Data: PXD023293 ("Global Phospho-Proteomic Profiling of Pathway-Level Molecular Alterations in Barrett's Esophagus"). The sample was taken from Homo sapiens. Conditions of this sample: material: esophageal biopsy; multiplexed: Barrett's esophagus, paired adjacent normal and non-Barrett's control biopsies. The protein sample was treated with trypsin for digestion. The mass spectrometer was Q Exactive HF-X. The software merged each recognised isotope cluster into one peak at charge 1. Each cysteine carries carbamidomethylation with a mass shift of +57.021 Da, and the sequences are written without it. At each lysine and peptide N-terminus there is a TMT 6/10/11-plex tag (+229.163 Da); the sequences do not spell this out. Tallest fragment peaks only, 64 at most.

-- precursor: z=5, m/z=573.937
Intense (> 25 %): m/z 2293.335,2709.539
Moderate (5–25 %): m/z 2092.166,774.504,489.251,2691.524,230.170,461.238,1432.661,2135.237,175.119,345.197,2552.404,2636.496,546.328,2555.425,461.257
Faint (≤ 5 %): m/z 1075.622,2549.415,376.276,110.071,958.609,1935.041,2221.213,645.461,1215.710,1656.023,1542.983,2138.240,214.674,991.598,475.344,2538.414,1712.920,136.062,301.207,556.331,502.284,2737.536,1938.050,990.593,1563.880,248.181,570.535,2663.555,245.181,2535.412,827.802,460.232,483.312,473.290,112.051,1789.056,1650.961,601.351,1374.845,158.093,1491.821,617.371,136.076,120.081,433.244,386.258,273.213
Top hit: ANSVKQEFEKQDELKR
Est. probability: 99%
Could also be: none found
PTMs: only the fixed ones | Molecular formula: C115[13C]16H217N29[15N]4O37 | Intensity explained: 19% | Bond coverage: 9 of 15 | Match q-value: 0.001 | From protein: Cullin-associated NEDD8-dissociated protein 1 (CAND1, Q86VP6) | Location: 1159-1174 | Species: Homo sapiens | Precursor neutral mass: 2864.649 Da
Marked peaks:
175.119  y(1)
645.461  y(3)
774.504  y(4)
1374.845  y(7)
1650.961  y(9)
301.207  b(1)
502.284  b(3)
601.351  b(4)
958.609  b(5)
1215.710  b(7)
1491.821  b(9)
2092.166  b(12)
2221.213  b(13)
158.093  y(1)-NH3
273.213  a(1)
570.535  precursor-NH3^5
120.081  F immonium
230.170  whole tag